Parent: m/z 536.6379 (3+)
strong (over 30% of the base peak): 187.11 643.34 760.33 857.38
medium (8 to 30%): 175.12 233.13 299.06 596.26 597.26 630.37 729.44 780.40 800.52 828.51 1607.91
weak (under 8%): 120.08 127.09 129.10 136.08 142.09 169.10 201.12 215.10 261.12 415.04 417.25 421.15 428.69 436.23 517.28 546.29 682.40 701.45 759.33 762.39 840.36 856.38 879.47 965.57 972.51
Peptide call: RVGFIGVVHPELER (99%)
Modified residues: none | Calculated mass: 1606.8944 Da | Precursor neutral mass: 1606.892 Da | Order taken from the database: R1-G6, L12-E13
Peak identities:
- 175.12: y1
- 417.25: y3
- 546.29: y4
- 643.34: y5
- 780.40: y6
- 879.47: y7
- 630.37: b6
- 729.44: b7
- 828.51: b8
- 965.57: b9
- 762.39: y6-H2O
- 701.45: a7
- 800.52: a8
- 1607.91: precursor
- 120.08: immonium F

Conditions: Origin (species): Enterobacter cloacae. Recorded for this sample: strain: ATCC 23355; material: cell lysate; extract: streptavidin enrichment of click-labelled proteins. For digestion, trypsin was used. Acquisition was done on Q Exactive Plus. Note that fragments of known charge are reported as if singly charged.